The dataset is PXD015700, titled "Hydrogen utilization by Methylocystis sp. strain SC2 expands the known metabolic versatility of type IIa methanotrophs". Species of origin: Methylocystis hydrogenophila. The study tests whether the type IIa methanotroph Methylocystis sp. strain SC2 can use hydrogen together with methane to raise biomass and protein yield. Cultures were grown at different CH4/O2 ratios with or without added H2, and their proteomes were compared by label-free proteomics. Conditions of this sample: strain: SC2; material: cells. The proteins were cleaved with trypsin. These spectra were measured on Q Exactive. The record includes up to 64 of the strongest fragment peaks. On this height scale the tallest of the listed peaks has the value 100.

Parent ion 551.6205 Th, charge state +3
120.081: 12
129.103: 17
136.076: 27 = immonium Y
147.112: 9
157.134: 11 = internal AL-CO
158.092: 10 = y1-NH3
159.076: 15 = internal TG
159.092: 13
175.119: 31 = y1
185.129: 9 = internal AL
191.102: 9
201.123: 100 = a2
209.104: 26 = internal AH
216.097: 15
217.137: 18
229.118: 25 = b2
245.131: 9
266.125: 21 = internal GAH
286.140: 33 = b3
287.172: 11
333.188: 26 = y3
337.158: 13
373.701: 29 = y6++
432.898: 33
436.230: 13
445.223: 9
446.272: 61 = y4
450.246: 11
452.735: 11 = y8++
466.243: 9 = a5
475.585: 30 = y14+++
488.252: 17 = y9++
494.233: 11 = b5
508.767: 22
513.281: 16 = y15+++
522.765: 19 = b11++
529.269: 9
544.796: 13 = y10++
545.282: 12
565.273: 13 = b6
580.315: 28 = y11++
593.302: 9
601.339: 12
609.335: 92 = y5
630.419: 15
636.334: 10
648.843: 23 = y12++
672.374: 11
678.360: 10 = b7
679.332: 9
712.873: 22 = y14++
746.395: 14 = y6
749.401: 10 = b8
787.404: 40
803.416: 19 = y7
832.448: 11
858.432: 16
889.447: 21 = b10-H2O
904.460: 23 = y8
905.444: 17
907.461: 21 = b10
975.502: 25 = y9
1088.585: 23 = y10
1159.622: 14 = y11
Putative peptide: DLGAHALATGHYISAR
How sure: 0.99
Modified residues: none | Theoretical neutral mass: 1651.8431 Da | Error: -2.0 ppm | Explained intensity: 70% | Bond coverage: 14 of 15 | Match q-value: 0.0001 | Measured neutral mass: 1651.840 Da